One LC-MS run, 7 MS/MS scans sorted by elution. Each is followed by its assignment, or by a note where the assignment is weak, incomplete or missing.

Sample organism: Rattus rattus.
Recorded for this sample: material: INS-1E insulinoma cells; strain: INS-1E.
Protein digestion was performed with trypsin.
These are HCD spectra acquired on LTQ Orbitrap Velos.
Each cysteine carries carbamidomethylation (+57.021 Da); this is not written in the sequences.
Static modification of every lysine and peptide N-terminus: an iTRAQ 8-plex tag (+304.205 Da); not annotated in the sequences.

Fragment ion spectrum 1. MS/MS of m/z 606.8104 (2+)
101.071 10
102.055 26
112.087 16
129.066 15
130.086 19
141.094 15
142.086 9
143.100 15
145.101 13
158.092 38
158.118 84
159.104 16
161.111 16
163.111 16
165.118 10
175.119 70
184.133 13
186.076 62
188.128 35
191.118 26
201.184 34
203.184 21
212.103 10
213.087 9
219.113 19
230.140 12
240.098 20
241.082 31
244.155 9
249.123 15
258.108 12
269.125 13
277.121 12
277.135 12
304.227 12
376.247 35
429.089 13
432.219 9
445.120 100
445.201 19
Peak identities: y1+ +R = 175.119; y3+ +QE = 432.219; b1+ +A = 376.247; y1-NH3+ = 158.092; imm Q = 101.071; imm E = 102.055; imm R-NH3 = 112.087
ID: AFEEQER (0.70)
Measured neutral mass: 1211.606 Da

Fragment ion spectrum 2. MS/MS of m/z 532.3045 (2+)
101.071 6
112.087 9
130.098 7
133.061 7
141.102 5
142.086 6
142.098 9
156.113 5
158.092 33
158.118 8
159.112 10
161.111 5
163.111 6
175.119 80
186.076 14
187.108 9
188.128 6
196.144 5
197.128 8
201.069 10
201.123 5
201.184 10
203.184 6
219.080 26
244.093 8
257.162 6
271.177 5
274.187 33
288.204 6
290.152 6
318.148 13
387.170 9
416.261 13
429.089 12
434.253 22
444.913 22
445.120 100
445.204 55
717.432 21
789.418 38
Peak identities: -
ID: none found
Measured neutral mass: 1062.594 Da

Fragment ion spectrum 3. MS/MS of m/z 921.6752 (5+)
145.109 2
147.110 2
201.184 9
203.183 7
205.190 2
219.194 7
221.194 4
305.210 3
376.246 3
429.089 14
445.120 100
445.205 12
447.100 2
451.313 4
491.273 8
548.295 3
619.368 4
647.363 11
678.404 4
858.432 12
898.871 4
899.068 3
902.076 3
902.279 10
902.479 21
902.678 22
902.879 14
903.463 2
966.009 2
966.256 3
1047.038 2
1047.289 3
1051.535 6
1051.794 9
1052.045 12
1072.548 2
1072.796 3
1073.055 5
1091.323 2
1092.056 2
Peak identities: -
ID: not identified
Measured neutral mass: 4603.340 Da

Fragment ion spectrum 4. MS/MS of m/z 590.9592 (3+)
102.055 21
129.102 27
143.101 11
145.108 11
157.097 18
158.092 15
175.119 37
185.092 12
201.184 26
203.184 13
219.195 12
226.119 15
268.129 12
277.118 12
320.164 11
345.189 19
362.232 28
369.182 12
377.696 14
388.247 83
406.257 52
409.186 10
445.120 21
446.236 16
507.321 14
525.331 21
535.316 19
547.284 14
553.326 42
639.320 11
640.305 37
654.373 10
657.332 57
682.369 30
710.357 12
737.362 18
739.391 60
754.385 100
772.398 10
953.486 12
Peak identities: -
ID: unassigned
Measured neutral mass: 1769.856 Da

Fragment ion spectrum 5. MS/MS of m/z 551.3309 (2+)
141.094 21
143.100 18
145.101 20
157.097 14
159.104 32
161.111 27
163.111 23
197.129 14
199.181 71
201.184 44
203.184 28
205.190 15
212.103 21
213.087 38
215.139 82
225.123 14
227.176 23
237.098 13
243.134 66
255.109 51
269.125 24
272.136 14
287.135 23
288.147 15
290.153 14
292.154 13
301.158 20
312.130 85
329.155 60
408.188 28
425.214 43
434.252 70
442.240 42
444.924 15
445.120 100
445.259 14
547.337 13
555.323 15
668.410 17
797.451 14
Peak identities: -
ID: no reliable match
Measured neutral mass: 1100.647 Da

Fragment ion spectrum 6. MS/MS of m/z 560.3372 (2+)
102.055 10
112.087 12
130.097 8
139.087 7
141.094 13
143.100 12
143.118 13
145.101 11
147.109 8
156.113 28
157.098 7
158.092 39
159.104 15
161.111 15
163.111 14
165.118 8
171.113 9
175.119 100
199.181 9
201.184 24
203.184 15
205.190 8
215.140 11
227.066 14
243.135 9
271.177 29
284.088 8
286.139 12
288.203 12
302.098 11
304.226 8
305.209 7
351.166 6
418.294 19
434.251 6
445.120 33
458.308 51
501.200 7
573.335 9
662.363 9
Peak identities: y1+ +R = 175.119; y2+ +I = 288.203; y5+ +ADV = 573.335; b1+ +L = 418.294; y1-NH3+ = 158.092; y2-NH3+ = 271.177; y4-NH3++ = 243.135; ADV internal = 286.139; imm E = 102.055; imm R-NH3 = 112.087; tag ion = 305.209
ID: LEADVIR (0.50); alternatively EDIAVIR (0.25); alternatively LEADVLR (0.10)
Measured neutral mass: 1118.660 Da

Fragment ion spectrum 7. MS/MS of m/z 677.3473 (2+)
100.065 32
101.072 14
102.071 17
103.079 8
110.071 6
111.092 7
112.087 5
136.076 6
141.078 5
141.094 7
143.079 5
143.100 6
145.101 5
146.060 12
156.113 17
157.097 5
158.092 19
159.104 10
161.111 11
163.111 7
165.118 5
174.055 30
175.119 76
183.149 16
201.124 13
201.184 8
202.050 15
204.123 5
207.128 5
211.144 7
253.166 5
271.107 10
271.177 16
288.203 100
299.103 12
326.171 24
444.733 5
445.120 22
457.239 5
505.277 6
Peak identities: -
ID: not identified
Measured neutral mass: 1352.680 Da